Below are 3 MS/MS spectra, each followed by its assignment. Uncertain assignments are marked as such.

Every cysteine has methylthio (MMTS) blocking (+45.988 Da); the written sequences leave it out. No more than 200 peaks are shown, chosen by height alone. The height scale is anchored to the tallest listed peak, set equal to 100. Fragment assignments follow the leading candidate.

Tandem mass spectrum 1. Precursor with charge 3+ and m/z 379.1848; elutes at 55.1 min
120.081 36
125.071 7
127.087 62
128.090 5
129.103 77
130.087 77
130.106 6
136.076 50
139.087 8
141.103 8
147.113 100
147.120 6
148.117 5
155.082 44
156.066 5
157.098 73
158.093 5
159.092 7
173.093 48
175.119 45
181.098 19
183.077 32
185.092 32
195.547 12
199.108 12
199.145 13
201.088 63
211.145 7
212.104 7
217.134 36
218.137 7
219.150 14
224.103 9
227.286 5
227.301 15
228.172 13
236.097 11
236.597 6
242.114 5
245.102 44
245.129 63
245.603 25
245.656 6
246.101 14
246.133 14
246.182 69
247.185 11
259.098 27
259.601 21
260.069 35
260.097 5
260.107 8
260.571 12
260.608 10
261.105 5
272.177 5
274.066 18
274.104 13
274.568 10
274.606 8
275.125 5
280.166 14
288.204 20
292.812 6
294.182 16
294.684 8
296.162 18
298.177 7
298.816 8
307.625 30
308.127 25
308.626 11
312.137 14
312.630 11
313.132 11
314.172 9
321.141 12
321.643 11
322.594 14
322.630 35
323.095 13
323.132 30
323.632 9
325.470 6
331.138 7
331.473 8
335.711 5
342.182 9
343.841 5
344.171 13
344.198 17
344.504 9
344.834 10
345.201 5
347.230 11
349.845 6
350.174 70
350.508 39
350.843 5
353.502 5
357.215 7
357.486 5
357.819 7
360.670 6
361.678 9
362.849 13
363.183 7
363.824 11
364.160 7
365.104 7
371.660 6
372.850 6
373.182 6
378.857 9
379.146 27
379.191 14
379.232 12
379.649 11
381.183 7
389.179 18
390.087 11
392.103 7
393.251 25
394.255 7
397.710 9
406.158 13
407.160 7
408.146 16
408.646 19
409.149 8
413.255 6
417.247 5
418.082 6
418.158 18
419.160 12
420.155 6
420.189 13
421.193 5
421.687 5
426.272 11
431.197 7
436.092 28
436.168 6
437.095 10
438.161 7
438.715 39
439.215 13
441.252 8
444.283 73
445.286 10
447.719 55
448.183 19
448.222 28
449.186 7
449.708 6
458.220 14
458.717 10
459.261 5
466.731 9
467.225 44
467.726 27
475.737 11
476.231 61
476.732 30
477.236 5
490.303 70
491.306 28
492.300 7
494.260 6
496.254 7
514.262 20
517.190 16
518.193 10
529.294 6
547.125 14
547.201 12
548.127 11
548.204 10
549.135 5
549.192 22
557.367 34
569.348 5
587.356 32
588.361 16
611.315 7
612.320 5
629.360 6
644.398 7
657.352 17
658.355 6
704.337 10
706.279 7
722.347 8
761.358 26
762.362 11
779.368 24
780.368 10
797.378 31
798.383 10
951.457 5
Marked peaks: 147.11 y1, 130.09 y1-NH3, 129.10 y1-H2O, 157.10 a2, 350.17 y10+++, 490.30 y4, 246.18 y2, 476.23 y9++, 447.72 y8++, 467.23 y9-H2O++, 438.72 y8-H2O++, 350.51 y10+++ M+1, 120.08 F immonium, 587.36 y5, 185.09 b2, 797.38 y7, 476.73 y9++ M+1, 448.22 y8++ M+1, 491.31 y4 M+1, 467.73 y9-H2O++ M+1, 393.25 y3, 779.37 y7-H2O, 549.19 b6, 344.20 int PFV, 588.36 y5 M+1, 294.18 y5++, 228.17 y2-H2O, 439.22 y8-H2O++ M+1, 247.19 y2 M+1, 798.38 y7 M+1, 780.37 y7-H2O M+1, 361.68 y6-H2O++, 342.18 int PPF, 224.10 b3-H2O, 294.68 y5++ M+1, 441.25 int PPFV, 722.35 y6-H2O, 298.82 y8+++, 212.10 int GPG, 365.10 int GPGE(al), 394.26 y3 M+1, 245.66 y4++, 130.11 y1-H2O M+1, 345.20 int PFV M+1, 951.46 y9, 242.11 b3, 350.84 y10+++ M+2, 477.24 y9++ M+2, 148.12 y1 M+1
ID: SPGPGEPPFVK with an aluminium ion in place of three protons (+23.958 Da); the site is not settled, fairly high, 90%

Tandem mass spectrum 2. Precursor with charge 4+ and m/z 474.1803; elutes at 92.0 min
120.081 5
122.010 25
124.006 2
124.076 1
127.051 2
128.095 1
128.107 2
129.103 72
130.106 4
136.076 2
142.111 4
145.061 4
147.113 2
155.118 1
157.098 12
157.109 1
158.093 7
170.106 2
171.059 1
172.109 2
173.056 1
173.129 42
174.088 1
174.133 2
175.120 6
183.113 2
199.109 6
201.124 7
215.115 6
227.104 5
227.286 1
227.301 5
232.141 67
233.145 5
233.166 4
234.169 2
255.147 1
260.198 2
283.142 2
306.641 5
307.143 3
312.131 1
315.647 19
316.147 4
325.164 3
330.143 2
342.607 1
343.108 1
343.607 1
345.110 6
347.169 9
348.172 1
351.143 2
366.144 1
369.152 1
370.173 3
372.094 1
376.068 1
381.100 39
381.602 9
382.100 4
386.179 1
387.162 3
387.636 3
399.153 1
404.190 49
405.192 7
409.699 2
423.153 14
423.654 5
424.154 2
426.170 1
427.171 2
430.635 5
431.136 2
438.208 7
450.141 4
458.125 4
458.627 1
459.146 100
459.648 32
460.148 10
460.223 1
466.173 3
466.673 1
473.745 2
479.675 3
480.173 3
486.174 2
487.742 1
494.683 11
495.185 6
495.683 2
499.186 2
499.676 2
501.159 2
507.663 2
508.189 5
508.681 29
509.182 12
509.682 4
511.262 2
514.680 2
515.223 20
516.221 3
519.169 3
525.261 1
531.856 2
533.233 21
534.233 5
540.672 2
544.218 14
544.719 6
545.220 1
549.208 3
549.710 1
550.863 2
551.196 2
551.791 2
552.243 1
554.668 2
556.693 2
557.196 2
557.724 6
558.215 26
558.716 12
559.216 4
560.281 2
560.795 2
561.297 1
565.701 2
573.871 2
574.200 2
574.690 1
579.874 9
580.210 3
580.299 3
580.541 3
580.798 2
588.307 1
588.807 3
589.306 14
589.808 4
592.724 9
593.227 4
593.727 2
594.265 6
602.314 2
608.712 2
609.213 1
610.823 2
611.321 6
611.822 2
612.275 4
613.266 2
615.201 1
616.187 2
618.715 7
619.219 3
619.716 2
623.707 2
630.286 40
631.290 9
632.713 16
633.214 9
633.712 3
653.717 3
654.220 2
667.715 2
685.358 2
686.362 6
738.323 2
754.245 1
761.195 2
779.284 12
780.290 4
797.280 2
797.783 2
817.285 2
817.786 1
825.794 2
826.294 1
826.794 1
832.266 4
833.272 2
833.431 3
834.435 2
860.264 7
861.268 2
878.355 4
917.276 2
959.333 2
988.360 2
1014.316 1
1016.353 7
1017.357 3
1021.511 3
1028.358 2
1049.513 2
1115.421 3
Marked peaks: 129.10 a2, 232.14 y2, 404.19 y4, 630.29 y6, 533.23 y5, 515.22 y5-H2O, 315.65 y6++, 779.28 y7, 157.10 b2, 347.17 y3, 631.29 y6 M+1, 158.09 y1-NH3, 405.19 y4 M+1, 1016.35 b10, 175.12 y1, 199.11 int PE-CO, 215.12 y2-NH3, 306.64 y6-H2O++, 227.10 int PE, 534.23 y5 M+1, 233.15 y2 M+1, 145.06 int SG, 612.28 y6-H2O, 130.11 a2 M+1, 878.36 y8, 316.15 y6++ M+1, 780.29 y7 M+1, 1017.36 b10 M+1, 307.14 y6-H2O++ M+1, 519.17 b6-H2O, 387.16 y4-NH3, 370.17 b5-H2O, 1115.42 b11, 565.70 y10++, 797.78 y14++ M+1, 825.79 y15++, 330.14 y3-NH3, 797.28 y14++, 988.36 a10, 127.05 int SG-H2O, 817.29 y15-NH3++, 283.14 b4-H2O, 826.79 y15++ M+2, 366.14 int ID(k)V, 157.11 y1-H2O, 348.17 y3 M+1, 386.18 y4-H2O, 174.09 y3++, 826.29 y15++ M+1, 173.06 int GD, 817.79 y15-NH3++ M+1, 399.15 int PEGD
ID: GVSGSCNIDVVCPEGDGR and a potassium ion in place of a proton (+37.956 Da), position not fixed by the fragments, fairly high, 90%
Taxon: Achromobacter lyticus

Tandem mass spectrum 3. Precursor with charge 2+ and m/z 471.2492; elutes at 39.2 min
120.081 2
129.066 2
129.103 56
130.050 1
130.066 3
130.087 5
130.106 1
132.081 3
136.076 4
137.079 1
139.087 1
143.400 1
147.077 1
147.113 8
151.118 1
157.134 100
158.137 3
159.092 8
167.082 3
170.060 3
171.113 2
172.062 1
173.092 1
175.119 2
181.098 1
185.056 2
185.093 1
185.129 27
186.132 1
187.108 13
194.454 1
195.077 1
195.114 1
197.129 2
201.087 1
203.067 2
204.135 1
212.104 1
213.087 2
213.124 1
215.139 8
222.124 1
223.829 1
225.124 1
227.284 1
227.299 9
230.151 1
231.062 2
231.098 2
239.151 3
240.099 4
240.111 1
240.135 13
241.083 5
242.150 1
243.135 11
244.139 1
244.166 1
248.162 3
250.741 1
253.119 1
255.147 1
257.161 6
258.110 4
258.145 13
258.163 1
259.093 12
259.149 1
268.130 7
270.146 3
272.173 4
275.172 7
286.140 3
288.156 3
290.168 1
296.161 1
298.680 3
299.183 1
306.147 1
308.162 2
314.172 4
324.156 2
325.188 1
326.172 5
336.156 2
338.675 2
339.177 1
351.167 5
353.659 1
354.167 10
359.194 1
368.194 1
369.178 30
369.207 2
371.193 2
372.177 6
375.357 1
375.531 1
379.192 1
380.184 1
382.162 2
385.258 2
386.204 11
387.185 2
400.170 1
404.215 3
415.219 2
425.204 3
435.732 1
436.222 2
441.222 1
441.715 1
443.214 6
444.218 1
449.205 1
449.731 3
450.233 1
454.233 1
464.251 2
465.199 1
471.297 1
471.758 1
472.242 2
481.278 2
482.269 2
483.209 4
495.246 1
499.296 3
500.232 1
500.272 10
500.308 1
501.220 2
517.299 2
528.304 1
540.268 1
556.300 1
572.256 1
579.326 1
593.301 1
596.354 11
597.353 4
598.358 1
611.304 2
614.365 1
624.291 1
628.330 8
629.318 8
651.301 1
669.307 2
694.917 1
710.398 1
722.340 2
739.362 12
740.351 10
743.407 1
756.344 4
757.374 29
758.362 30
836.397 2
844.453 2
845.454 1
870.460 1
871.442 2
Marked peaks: 157.13 a2, 129.10 y1-H2O, 757.37 y6, 185.13 b2, 258.15 y2-NH3, 739.36 y6-H2O, 243.14 int LE, 386.20 y3-H2O, 740.35 y6-NH3, 500.27 y4-NH3, 354.17 int LEE(-h2o), 147.11 y1, 215.14 int LE-CO, 628.33 y5, 275.17 y2, 257.16 y2-H2O, 130.09 y1-NH3, 241.08 int EE(-h2o), 240.10 int EQ-H2O, 483.21 int EE(-h2o)IE, 314.17 b3, 258.11 int EQ, 425.20 b4, 158.14 a2 M+1, 404.22 y3, 517.30 y4, 371.19 int IEQ, 611.30 y5-NH3, 336.16 int LEE(-h2o)-H2O, 197.13 int E(-h2o)I-CO, 213.09 int EE(-h2o)-CO, 387.19 y3-NH3, 225.12 int E(-h2o)I, 296.16 b3-H2O, 379.19 y6++, 435.73 y7++, 870.46 y7, 258.16 y2-H2O M+1, 259.15 y2-NH3 M+1, 244.14 int LE M+1, 186.13 b2 M+1
ID: ALEE(-h2o)IEQK, low, 60% or ALEEIE(-h2o)QK, very low, 25% or other, very low, 15%

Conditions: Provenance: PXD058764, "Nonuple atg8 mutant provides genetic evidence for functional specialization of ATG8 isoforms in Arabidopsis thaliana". The sample was obtained from Arabidopsis thaliana. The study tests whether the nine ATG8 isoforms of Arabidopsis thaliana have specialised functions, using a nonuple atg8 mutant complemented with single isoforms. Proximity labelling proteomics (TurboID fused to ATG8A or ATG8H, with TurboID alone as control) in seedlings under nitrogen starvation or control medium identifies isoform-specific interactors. Experimental condition: strain: Col-0; material: seedlings, 7-day-old; extract: streptavidin pull-down of biotinylated proteins, on-bead trypsin digest. Digestion protease: trypsin. Which instrument and fragmentation? Orbitrap Exploris 480 and HCD.